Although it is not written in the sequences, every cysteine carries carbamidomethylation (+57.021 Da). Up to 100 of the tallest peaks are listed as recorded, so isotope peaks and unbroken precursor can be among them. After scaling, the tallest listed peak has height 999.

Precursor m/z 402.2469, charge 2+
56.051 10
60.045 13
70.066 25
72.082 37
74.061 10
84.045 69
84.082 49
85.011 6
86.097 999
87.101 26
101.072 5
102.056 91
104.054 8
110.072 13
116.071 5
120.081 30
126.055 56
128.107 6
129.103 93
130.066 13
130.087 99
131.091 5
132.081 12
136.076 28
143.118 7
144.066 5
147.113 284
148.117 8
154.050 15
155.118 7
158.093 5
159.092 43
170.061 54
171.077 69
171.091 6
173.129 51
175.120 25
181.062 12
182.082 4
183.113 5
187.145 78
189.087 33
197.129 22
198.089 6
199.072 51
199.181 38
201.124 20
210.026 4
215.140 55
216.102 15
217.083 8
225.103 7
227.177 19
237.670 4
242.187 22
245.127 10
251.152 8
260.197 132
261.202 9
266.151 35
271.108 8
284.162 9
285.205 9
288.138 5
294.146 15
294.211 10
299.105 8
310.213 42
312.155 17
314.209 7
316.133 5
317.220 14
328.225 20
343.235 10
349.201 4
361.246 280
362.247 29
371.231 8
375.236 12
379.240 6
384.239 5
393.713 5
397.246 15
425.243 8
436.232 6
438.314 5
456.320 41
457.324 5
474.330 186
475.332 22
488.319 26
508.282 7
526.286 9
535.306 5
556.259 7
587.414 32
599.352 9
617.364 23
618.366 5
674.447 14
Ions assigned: 147.113 [y1], 260.197 [y2], 361.246 [y3], 474.330 [y4], 237.670 [y4(2+)], 587.414 [y5], 294.211 [y5(2+)], 674.447 [y6], 217.083 [b2], 129.103 [y1-18], 130.087 [y1-17], 242.187 [y2-18], 343.235 [y3-18], 456.320 [y4-18], 285.205 [y5-18(2+)], 199.072 [b2-18], 312.155 [b3-18], 425.243 [b4-18], 526.286 [b5-18], 102.056 [a1], 189.087 [a2], 173.129 [SL-28 internal], 183.113 [SL-18 internal], 187.145 [LT-28 internal], 197.129 [LT-18 internal], 199.181 [LL-28 internal], 201.124 [SL internal], 215.140 [LT internal], 227.177 [LL internal], 310.213 [LLT-18 internal], 314.209 [SLL internal], 328.225 [LLT internal], 60.045 [immonium S], 74.061 [immonium T], 84.045 [immonium E-18], 84.082 [immonium K-17], 86.097 [immonium L/I], 87.101 [immonium L/I+i], 131.091 [y1-17+i], 148.117 [y1+i], 261.202 [y2+i], 362.247 [y3+i], 457.324 [y4-18+i], 475.332 [y4+i]
Peptide: ESLLTLK
P(correct): 0.99
Modifications: none
Monoisotopic mass: 802.4800 Da
Precursor error: -1.0 ppm
Share of listed intensity explained: 79%
Bonds covered: 6 of 6
Organism: Gibberella zeae
Neutral mass: 802.479 Da
Stretches of unproven order: none

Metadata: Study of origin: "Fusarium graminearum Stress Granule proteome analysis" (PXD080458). The analysed material came from Fusarium graminearum. Sample details: extract: stress granule-enriched fraction. Digestion was done with trypsin. Instrument used: Q Exactive.